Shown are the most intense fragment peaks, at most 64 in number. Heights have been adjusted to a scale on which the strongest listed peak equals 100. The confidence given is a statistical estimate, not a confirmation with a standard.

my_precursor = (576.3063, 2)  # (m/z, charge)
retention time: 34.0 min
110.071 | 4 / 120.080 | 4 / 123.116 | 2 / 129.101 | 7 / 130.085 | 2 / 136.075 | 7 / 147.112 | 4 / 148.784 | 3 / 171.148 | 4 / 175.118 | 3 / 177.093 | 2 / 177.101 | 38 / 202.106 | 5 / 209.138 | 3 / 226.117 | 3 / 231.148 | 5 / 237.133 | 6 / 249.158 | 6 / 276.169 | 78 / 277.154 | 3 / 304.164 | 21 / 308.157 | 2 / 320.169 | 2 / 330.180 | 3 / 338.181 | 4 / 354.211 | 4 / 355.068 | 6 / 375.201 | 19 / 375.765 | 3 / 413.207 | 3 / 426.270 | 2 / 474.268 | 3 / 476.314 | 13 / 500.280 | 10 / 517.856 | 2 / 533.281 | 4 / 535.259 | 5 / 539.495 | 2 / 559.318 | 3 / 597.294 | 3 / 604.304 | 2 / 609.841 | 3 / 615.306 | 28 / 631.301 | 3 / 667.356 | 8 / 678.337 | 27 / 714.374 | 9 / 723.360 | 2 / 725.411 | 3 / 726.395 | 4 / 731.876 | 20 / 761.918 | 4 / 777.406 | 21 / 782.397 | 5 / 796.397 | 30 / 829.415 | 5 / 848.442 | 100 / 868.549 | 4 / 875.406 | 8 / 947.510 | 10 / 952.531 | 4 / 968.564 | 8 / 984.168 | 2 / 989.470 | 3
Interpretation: (cam)-FVAVTSSNAAK (0.85); alternatively another sequence or form (0.15)
Elemental formula: C50H82N14O17
Calculated mass: 1150.5982 Da
Error: -0.2 ppm
Share of listed intensity explained: 54%
Cleavages seen: 5 of 10
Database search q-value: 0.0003
Residues whose order the peaks leave open: T5-A10
Identified fragments: 848.442 [y9], 276.169 [a2], 177.101 [a1], 678.337 [y7], 304.164 [b2], 777.406 [y8], 375.201 [b3], 947.510 [y10], 129.101 [y1-18], 120.080 [F immonium], 147.112 [y1], 474.268 [b4], 130.085 [y1-17]

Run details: Species: Homo sapiens. Enzyme: trypsin. The instrument was Orbitrap Fusion Lumos, and the fragmentation method was HCD.